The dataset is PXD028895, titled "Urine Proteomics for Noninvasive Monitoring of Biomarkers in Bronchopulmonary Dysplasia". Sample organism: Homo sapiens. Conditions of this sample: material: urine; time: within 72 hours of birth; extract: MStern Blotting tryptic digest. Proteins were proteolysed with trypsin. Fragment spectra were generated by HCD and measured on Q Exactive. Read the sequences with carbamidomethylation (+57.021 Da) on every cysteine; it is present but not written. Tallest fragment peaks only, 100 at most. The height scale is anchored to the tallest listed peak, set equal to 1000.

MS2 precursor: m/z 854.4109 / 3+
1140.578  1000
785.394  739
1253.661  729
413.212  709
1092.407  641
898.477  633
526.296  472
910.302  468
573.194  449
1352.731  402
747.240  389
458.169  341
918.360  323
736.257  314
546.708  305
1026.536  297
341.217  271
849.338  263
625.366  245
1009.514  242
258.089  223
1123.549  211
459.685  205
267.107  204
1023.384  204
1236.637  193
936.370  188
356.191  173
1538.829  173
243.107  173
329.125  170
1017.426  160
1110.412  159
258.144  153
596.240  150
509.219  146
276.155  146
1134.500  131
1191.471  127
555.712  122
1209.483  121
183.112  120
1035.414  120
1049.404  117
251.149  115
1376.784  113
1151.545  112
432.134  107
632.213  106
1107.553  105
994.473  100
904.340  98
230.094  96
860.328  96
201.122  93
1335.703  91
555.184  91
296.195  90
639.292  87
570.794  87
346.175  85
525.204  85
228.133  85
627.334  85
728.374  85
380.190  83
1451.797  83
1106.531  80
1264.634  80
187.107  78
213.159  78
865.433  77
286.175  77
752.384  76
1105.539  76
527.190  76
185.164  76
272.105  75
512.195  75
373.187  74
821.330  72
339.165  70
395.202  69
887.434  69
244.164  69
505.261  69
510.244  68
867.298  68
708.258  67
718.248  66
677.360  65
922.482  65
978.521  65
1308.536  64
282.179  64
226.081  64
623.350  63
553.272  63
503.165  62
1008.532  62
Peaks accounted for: 276.155 y2 +EK, 413.212 y3 +H, 526.296 y4 +L, 625.366 y5 +V, 785.394 y6 +C, 898.477 y7 +L, 1026.536 y8 +Q, 1140.578 y9 +N, 570.794 y9²⁺, 1253.661 y10 +L, 627.334 y10²⁺, 1352.731 y11 +V, 1451.797 y12 +V, 1538.829 y13 +S, 272.105 b2 +[+43.0058]-MP, 432.134 b3 +C, 632.213 b5 +AE, 747.240 b6 +D, 910.302 b7 +Y, 1023.384 b8 +L, 1110.412 b9 +S, 1209.483 b10 +V, 258.144 y2-H2O, 395.202 y3-H2O, 1008.532 y8-H2O, 1009.514 y8-NH3, 505.261 y8-NH3²⁺, 1123.549 y9-NH3, 1236.637 y10-NH3, 1335.703 y11-NH3, 1092.407 b9-H2O, 1191.471 b10-H2O, 183.112 int LS-H2O, 185.164 int VL-CO, 187.107 int SV, 201.122 int LS, 213.159 int VL, 228.133 int LN, 230.094 int PC-CO, 243.107 int NQ, 251.149 int LH, 258.089 int PC, 267.107 int HE, 286.175 int SVV, 329.125 int PCA, 356.191 int LNQ, 373.187 int LCV, 380.190 int LHE, 458.169 int PCAE, 510.244 int CVLH, 573.194 int PCAED, 736.257 int PCAEDY
What it could be:
1) [+43.0058]-MPCAEDYLSVVLNQLCVLHEK (0.70)